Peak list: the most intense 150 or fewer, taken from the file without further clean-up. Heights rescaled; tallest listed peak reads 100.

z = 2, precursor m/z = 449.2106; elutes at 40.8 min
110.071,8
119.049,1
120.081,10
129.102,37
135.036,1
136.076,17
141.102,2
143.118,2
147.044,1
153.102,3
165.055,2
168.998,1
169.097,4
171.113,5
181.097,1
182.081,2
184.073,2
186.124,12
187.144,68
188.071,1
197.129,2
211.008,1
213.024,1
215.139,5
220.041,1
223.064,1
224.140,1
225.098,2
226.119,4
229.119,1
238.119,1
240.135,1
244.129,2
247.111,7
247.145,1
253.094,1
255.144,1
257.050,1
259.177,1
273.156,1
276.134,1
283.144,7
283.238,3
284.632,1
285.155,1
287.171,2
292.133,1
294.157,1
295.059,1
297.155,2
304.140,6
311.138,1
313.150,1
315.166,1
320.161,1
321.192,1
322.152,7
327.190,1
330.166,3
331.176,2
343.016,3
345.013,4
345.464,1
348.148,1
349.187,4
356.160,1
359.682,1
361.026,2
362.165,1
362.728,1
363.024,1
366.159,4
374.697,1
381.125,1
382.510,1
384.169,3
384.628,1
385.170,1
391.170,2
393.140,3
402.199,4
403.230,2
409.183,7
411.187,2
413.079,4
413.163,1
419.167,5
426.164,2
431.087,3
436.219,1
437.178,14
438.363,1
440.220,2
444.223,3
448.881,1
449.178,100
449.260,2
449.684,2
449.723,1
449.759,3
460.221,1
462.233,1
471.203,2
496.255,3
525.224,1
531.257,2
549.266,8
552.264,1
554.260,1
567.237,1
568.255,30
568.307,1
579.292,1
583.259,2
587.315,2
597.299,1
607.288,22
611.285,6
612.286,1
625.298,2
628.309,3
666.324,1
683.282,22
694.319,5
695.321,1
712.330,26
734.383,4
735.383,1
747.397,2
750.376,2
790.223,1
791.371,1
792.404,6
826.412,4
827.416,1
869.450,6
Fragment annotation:
m/z 247.111: y2 +PM
m/z 384.169: y3 +H
m/z 471.203: y4 +S
m/z 568.255: y5 +P
m/z 284.632: y5++
m/z 683.282: y6 +D
m/z 215.139: b2 +TI
m/z 330.166: b3 +D
m/z 366.159: y3-H2O
m/z 197.129: b2-H2O
m/z 187.144: a2
m/z 304.140: int. PSH-H2O
m/z 322.152: int. PSH
m/z 437.178: int. DPSH
m/z 110.071: Imm-H
m/z 385.170: y3 13C
Peptide: TIDPSHPM
Estimated probability: 98%
Modified residues: none; Molecular formula: C38H60N10O13S; Calculated mass: 896.4062 Da; Precursor mass error: +0.5 ppm; Bonds covered: 5 of 7; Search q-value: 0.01; Organism: Homo sapiens; Precursor neutral mass: 896.407 Da

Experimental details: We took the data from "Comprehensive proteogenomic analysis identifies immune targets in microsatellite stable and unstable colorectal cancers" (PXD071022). The sample analysed here came from Homo sapiens. Experimental condition: material: primary tumor tissue (colon); clinical group: colorectal adenocarcinoma; extract: HLA class I peptides (W6/32 immunoprecipitation). The experiment did not involve protease digestion of the sample. Data were collected on Orbitrap Ascend.